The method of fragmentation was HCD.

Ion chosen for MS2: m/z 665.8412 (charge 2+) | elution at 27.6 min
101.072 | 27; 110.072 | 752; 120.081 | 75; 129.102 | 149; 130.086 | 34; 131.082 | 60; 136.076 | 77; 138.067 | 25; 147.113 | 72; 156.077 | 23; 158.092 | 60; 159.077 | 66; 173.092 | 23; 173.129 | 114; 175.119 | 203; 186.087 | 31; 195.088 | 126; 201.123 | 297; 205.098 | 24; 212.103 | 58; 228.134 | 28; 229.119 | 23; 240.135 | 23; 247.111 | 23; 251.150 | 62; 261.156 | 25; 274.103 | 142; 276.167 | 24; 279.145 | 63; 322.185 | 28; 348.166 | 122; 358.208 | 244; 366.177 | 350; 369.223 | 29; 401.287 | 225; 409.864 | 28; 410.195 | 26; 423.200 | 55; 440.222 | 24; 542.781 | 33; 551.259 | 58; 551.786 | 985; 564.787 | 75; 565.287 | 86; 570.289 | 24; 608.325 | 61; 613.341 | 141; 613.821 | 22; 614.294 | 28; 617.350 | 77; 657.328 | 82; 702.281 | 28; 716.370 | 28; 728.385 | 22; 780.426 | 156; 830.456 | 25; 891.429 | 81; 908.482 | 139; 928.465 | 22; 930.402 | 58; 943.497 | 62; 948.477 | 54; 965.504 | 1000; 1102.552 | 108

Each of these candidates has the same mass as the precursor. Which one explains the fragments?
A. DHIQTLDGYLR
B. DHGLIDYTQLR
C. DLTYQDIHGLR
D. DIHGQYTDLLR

Option D: DIHGQYTDLLR. Ion types: b and y; matched: 4 for A, 4 for B, 5 for C and 12 for D.

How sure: 0.99
Annotated peaks: 101.072: imm(Q) | 110.072: imm(H) | 136.076: imm(Y) | 158.092: y1-NH3 | 175.119: y1 | 186.087: internal-GQ | 195.088: internal-HG | 201.123: a2 | 229.119: b2 | 251.150: internal-IH | 348.166: b3-H2O | 366.177: b3 | 401.287: y3 | 423.200: b4 | 542.781: y9-H2O 2+ | 551.259: b5 | 551.786: y9 2+ | 608.325: y10 2+ | 657.328: precursor-NH3 2+ | 780.426: y6 | 908.482: y7 | 930.402: b8 | 948.477: y8-NH3 | 965.504: y8